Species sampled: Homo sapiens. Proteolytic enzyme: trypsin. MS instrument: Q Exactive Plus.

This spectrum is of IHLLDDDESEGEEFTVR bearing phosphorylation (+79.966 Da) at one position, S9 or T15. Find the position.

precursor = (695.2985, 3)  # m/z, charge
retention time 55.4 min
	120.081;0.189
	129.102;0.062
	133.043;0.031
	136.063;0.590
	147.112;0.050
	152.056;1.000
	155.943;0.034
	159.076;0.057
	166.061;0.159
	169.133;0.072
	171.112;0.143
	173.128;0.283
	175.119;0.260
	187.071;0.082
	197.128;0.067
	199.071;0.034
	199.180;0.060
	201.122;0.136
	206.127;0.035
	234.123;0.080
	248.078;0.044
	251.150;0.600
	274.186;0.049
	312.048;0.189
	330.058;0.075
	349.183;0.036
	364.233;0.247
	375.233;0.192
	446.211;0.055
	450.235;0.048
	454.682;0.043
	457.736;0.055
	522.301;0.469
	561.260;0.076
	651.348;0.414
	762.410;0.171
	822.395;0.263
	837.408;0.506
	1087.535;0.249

Answer: S9 (IHLLDDDES[+79.9663]EGEEFTVR). Modification at S9 explains y4 at 522.301, y5 at 651.348 and y7 at 837.408; modification at T15 does not.

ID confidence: confident, 99%
Fragment matches: [(120.081, "imm F"), (159.076, "internal EG-CO"), (173.128, "internal TV-CO"), (175.119, "y1"), (187.071, "internal EG"), (201.122, "internal TV"), (251.150, "b2"), (274.186, "y2"), (364.233, "b3"), (375.233, "y3"), (522.301, "y4"), (651.348, "y5"), (822.395, "b7"), (837.408, "y7")]